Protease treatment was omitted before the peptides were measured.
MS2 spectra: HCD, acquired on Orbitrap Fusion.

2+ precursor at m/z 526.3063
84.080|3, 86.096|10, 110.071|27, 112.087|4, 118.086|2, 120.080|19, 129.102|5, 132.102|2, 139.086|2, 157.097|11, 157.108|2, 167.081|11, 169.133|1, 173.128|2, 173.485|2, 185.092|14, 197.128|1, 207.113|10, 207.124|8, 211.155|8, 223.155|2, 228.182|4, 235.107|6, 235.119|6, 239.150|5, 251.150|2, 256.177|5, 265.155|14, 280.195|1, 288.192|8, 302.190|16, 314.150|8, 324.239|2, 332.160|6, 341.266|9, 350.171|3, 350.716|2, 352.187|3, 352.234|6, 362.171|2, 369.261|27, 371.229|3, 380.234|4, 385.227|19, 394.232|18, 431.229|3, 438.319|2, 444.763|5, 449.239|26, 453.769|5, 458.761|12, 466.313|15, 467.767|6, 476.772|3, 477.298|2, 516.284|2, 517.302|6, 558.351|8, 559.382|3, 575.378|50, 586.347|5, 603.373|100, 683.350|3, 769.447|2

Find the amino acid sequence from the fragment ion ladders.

Neutral precursor mass: 1050.598 Da, from m/z 526.3063 at charge 2+.

The y-ion series, read from the C-terminus, with a start of 19.018 (water plus a proton):
y1 118.086: +99.068 = V
y2 265.155: +147.069 = F
y3 352.187: +87.032 = S
y4 449.239: +97.052 = P
y6 683.350: +234.111 = a gap that may be A + Y, or F + S, or H + P (this step gives no order)
From: last y ion; to: whole peptide (MH+); difference: 368.26 = a stretch of undetermined residues

From a start of one proton (1.007), the b ions read from the N-terminal end:
b2 256.177: +255.170 = a gap that may be R + V (this step gives no order)
b3 369.261: +113.084 = L/I
b4 466.313: +97.052 = P
b5 603.373: +137.060 = H

Partial sequence: <255.170>LPHPSFV. L is written for L/I.

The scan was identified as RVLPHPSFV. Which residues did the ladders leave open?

Gap 255.170 -> RV (255.170)
Its calculated mass is 1050.597 Da, and the precursor gives 1050.598.

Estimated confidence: 99%
What each peak is:
603.373  b5
575.378  a5
110.071  imm(H)
369.261  b3
449.239  y4
385.227  b7-H2O²⁺
120.080  imm(F)
394.232  b7²⁺
302.190  b5²⁺
466.313  b4
265.155  y2
185.092  int PS
458.761  b8-H2O²⁺
167.081  int PS-H2O
157.097  int PS-CO
86.096  imm(L/I)
207.113  int SF-CO
341.266  a3
314.150  int PSF-H2O
207.124  int PH-CO
467.767  b8²⁺
517.302  prec-H2O²⁺
235.119  int PH
332.160  int PSF
352.234  b3-NH3
235.107  int SF
586.347  b5-NH3
256.177  b2
239.150  b2-NH3
112.087  imm(R-NH3)
228.182  a2
352.187  y3
431.229  y4-H2O
683.350  y6
769.447  b7-H2O
118.086  y1
350.716  b6²⁺
438.319  a4